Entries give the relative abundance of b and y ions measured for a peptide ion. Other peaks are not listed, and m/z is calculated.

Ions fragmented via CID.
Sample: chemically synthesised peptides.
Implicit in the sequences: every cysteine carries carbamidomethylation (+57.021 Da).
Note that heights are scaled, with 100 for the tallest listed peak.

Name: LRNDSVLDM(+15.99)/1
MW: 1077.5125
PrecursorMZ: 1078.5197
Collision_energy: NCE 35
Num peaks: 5
499.262 16 b4
586.294 1 b5
685.363 1 b6
798.447 4 b7
913.474 100 b8

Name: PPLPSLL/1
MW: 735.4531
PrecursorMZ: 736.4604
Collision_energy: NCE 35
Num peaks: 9
245.186 7 y2
308.197 57 b3
332.218 4 y3
405.250 10 b4
429.271 100 y4
492.282 26 b5
542.355 20 y5
605.366 92 b6
639.408 29 y6

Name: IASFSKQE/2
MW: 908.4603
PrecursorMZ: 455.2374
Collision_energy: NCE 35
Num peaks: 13
148.060 4 y1
185.128 34 b2
272.160 7 b3
276.119 4 y2
363.177 7 y6++
404.214 7 y3
419.229 12 b4
491.246 18 y4
634.356 5 b6
638.314 14 y5
725.346 100 y6
762.414 11 b7
796.384 11 y7

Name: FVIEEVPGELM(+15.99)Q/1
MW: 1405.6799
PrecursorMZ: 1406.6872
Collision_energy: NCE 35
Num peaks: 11
690.313 100 y6
717.382 3 b6
789.381 11 y7
814.435 1 b7
918.424 2 y8
1000.499 19 b9
1047.466 4 y9
1113.583 17 b10
1160.550 4 y10
1259.619 1 y11
1260.618 22 b11

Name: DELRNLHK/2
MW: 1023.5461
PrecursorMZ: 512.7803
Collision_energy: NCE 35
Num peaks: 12
147.113 6 y1
245.077 6 b2
284.172 10 y2
390.746 90 y6++
397.256 3 y3
439.728 86 b7++
455.267 100 y7++
628.305 5 b5
667.400 3 y5
741.389 53 b6
780.484 5 y6
878.448 86 b7

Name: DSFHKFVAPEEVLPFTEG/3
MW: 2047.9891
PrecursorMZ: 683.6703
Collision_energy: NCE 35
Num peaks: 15
306.130 4 y3
431.216 3 b7++
466.735 3 b8++
550.251 31 y5
579.783 3 b10++
663.335 14 y6
693.838 12 b12++
750.380 100 b13++
798.906 4 b14++
850.438 1 y15++
861.425 1 b7
872.441 58 b15++
922.965 76 b16++
923.972 14 y16++
932.462 4 b8

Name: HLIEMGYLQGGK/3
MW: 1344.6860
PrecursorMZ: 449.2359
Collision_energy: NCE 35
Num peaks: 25
147.113 1 y1
204.134 1 y2
247.142 1 b4++
251.653 19 y5++
261.156 26 y3
312.662 11 b5++
333.184 34 y6++
341.173 35 b6++
361.695 38 y7++
364.234 3 b3
389.214 50 y4
422.705 62 b7++
427.215 21 y8++
479.247 58 b8++
493.277 53 b4
502.298 100 y5
543.276 11 b9++
571.787 3 b10++
600.298 5 b11++
624.317 22 b5
665.362 24 y6
681.339 68 b6
722.383 29 y7
844.402 35 b7
853.424 1 y8

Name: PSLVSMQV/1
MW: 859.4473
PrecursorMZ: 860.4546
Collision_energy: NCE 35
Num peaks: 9
298.176 12 b3
377.185 4 y3
397.245 31 b4
464.217 7 y4
484.277 17 b5
563.286 11 y5
615.317 31 b6
676.370 8 y6
743.376 100 b7

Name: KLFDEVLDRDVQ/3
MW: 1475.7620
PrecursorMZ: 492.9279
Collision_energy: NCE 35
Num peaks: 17
147.076 7 y1
246.145 1 y2
316.654 3 y5++
366.700 7 b6++
373.196 28 y6++
422.730 15 y7++
480.755 7 b8++
517.273 3 y4
558.806 5 b9++
616.320 8 b10++
632.300 35 y5
633.324 29 b5
665.854 100 b11++
674.841 4 y11++
732.393 39 b6
745.384 20 y6
845.477 2 b7

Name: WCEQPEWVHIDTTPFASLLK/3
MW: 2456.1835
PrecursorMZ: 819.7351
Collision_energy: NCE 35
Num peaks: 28
347.117 12 b2
460.313 2 y4
476.160 5 b3
604.218 9 b4
626.764 4 b9++
671.872 16 y12++
683.306 4 b10++
721.406 10 y13++
740.819 2 b11++
775.471 9 y7
791.343 3 b12++
841.867 1 b13++
876.519 3 y8
878.967 2 y15++
927.493 100 y16++
977.567 4 y9
991.523 8 y17++
999.446 3 b16++
1016.393 2 b7
1042.962 1 b17++
1056.044 64 y18++
1092.594 15 y10
1099.504 1 b18++
1115.462 2 b8
1136.059 13 y19++
1156.046 6 b19++
1205.678 7 y11
1342.737 3 y12

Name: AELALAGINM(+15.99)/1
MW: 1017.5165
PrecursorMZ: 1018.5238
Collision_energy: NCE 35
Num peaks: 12
314.171 3 b3
385.208 5 b4
393.180 8 y3
450.202 18 y4
498.292 15 b5
521.239 100 y5
569.329 57 b6
626.351 20 b7
634.323 92 y6
705.360 48 y7
739.435 3 b8
818.444 41 y8

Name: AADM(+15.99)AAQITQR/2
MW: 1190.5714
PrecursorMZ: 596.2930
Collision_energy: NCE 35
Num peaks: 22
175.119 9 y1
258.108 6 b3
303.178 19 y2
323.188 3 y5++
358.706 2 y6++
404.225 100 y3
405.144 31 b4
467.742 18 y8++
476.181 33 b5
517.309 58 y4
525.256 64 y9++
547.218 48 b6
560.774 34 y10++
645.368 58 y5
675.277 26 b7
716.405 61 y6
787.442 45 y7
788.361 83 b8
889.408 19 b9
934.477 6 y8
1017.467 18 b10
1049.504 3 y9